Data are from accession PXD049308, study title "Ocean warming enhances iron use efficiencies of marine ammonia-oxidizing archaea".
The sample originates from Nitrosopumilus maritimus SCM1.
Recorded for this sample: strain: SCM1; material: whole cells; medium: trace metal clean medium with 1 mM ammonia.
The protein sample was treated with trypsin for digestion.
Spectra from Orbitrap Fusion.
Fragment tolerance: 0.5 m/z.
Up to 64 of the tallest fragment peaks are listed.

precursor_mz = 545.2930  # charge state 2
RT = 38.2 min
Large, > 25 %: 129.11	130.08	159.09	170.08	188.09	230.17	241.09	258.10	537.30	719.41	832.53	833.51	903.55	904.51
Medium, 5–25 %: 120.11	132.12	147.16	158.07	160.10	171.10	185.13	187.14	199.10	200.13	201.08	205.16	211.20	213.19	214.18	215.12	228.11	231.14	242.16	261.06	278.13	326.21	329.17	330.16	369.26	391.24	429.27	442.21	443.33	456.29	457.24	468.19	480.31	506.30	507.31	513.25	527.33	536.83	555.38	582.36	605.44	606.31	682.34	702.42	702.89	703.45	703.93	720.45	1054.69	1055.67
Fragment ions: 147.16 = y1 +K, 278.13 = y2 +M, 391.24 = y3 +L, 506.30 = y4 +D, 605.44 = y5 +V, 719.41 = y6 +N, 832.53 = y7 +I, 903.55 = y8 +A, 258.10 = b2 +WA, 129.11 = y1-H2O, 702.42 = y6-NH3, 468.19 = b4-NH3, 682.34 = b6-NH3, 230.17 = a2, 507.31 = y4+i, 720.45 = y6+i, 833.51 = y7+i, 904.51 = y8+i
Putative peptide: WAINVDLMK
Conf.: confident, 99%
Also possible: n/a
Modifications: none | Elemental formula: C50H80N12O13S | Theoretical neutral mass: 1088.5689 Da | Precursor error: +2.4 ppm | Bond coverage: 8 of 8 | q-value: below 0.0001 | Measured neutral mass: 1088.571 Da | Order not fixed by the main ion series: none